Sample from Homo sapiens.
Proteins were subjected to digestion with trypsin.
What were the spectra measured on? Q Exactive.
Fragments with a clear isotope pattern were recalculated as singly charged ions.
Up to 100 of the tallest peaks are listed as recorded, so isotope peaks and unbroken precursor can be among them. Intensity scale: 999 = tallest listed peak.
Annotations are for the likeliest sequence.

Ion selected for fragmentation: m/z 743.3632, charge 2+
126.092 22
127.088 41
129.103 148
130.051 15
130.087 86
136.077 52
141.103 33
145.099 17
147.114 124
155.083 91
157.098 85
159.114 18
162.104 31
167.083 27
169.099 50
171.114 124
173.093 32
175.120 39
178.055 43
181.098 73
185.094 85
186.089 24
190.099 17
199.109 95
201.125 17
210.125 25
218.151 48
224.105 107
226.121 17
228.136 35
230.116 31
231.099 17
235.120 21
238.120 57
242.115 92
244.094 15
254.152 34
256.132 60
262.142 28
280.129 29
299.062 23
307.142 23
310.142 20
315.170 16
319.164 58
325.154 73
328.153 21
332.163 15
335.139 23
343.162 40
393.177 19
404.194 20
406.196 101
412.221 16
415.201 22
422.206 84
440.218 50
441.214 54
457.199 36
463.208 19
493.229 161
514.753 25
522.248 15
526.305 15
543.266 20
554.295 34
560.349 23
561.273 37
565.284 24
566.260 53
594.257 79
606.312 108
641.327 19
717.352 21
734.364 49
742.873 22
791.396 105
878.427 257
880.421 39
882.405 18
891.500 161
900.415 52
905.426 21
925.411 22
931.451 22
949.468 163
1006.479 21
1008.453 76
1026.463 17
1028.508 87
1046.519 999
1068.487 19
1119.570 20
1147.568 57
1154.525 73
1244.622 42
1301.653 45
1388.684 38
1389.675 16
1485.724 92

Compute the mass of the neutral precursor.
By the relation M = (m/z − 1.00728) × 2, M is 1484.712 Da.

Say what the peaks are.
y1+ (147.114) | y2+ (262.142) | y3+ (319.164) | y4+ (406.196) | y5+ (493.229) | y6+ (606.312) | y8+ (791.396) | y9+ (878.427) | y10+ (949.468) | y11+ (1046.519) | y12+ (1147.568) | y13+ (1244.622) | y14+ (1301.653) | y15+ (1388.684) | b2+ (185.094) | b3+ (242.115) | b5+ (440.218) | b10+ (880.421) | y1-H2O+ (129.103) | y1-NH3+ (130.087) | y7-NH3+ (717.352) | y10-H2O+ (931.451) | y11-H2O+ (1028.508) | y11-H2O++ (514.753) | y12-H2O++ (565.284) | b2-H2O+ (167.083) | b3-H2O+ (224.105) | b5-H2O+ (422.206) | a2+ (157.098) | a5+ (412.221) | prec+ (1485.724) | internal GP-CO (127.088) | internal PA-CO (141.103) | internal GP (155.083) | internal PA (169.099) | internal PT-CO (171.114) | internal PT-H2O (181.098) | internal GQ (186.089) | internal PT (199.109) | internal LS (201.125) | internal GPT-H2O (238.120) | internal GPT (256.132) | internal SGPT (343.162) | internal PASGQ (441.214) | internal PASGQL (554.295)

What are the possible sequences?
PSGPTPASGQLSSGDK
How sure: almost certain
Alternative assignments: none close

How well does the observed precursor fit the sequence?
The computed m/z is 743.3626; the error is therefore +0.8 ppm.